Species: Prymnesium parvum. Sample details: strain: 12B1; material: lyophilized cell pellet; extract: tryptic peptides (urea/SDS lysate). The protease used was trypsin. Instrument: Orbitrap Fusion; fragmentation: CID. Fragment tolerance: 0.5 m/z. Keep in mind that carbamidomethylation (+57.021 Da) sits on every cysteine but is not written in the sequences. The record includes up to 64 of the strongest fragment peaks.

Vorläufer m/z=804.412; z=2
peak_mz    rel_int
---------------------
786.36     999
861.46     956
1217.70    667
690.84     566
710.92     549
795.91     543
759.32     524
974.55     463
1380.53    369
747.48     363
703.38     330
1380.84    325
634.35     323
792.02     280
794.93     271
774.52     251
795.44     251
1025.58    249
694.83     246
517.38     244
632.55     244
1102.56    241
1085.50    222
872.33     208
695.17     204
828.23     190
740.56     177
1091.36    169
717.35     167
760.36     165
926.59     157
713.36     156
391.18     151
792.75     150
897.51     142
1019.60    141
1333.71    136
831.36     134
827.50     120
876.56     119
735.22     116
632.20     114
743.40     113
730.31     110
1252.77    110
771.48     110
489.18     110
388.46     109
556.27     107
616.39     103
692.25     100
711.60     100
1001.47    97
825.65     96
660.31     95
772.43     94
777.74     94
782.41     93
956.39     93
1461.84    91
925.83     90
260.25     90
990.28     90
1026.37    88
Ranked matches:
1) NIYDQISAADELKK (near certain)
Monoisotopic mass: 1606.8203 Da | Intensity explained: 43% | Protein: Centrosomal protein of 162 kDa (AB1Y20_020749, A0AB34JYA7) | Residues: 103-116 | Observed mass: 1606.809 Da
Annotated peaks:
861.46: y8
1217.70: y11
690.84: y12++
974.55: y9
1380.53: y12
747.48: b6
703.38: y6
634.35: b5
774.52: y7
795.44: precursor-H2O++
517.38: y4
632.55: y5
1102.56: y10
1091.36: b10
391.18: b3
1333.71: b12
730.31: b6-NH3
489.18: b4-NH3
388.46: y3
616.39: b5-H2O
1461.84: b13